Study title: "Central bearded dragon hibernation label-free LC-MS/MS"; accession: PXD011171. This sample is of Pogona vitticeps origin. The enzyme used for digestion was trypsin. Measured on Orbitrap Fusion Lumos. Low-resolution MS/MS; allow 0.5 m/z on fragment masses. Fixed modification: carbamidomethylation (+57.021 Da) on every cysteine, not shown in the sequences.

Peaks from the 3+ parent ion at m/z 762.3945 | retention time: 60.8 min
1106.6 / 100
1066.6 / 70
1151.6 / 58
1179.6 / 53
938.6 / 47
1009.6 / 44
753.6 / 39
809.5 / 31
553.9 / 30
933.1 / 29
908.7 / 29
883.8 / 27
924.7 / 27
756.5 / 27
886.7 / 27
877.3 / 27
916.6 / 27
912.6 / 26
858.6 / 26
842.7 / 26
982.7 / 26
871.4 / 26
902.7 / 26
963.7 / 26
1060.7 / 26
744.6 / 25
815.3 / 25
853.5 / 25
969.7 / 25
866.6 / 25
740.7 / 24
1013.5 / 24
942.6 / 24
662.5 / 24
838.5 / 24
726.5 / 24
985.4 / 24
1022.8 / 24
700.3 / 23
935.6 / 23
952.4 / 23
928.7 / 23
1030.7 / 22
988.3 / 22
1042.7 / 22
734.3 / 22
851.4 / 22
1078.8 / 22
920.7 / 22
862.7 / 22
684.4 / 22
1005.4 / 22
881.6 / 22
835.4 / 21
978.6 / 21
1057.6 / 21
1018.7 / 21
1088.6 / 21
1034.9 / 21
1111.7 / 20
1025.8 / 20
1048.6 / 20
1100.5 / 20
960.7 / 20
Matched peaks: 662.5 y_5, 938.6 y_7 +EF, 1106.6 y_9 +PA, 1066.6 b_12, 1179.6 b_13 +I, 912.6 b_19++, 1088.6 y_9-H2O, 1048.6 b_12-H2O, 809.5 y_6 or b_9, 1009.6 y_8 or b_11
Peptide candidates:
1) AGGPGLERAEAGIPAEFSIWTR 90%
Modified residues: none | Formula: C102H157N29O31 | Calculated monoisotopic mass: 2284.1600 Da | Error: +0.7 ppm | Matched intensity: 25% | Bonds covered: 5 of 21 | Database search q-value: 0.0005 | Protein match: Filamin-B isoform X1 (FLNB, A0A6J0U485) | Protein positions: 2285-2306 | Precursor neutral mass: 2284.162 Da